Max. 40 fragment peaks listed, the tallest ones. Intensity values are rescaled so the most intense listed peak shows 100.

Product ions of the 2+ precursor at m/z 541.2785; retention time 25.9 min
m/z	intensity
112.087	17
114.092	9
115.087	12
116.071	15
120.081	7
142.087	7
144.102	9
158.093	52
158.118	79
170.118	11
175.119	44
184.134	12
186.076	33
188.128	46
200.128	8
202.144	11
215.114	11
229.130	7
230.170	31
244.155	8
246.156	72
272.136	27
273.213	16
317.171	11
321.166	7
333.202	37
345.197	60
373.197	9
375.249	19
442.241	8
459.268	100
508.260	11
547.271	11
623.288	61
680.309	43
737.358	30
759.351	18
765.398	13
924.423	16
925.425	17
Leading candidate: [+229.1629]-DYDGIGGR
Certainty: 98%
Mods: a TMT 6/10/11-plex tag on the N-terminus
Formula: C43[13C]4H73N12[15N]O16
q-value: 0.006
Order not shown by the fragments: I5-G7
Assignments: 112.087 = R-NH3 immonium | 158.093 = y1-NH3 | 175.119 = y1 | 215.114 = y2-NH3 | 230.170 = cleaved tag | 272.136 = y3-NH3 | 345.197 = b1 | 442.241 = y5-NH3 | 459.268 = y5 | 508.260 = b2 | 623.288 = b3 | 680.309 = b4 | 737.358 = y7

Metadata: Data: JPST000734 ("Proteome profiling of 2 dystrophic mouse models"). Source organism: Mus musculus. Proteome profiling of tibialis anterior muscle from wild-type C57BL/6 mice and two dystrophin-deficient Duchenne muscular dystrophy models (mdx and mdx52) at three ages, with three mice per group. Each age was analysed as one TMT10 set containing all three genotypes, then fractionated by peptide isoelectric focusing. Enzyme used for proteolysis: trypsin. Acquired on Q Exactive with HCD.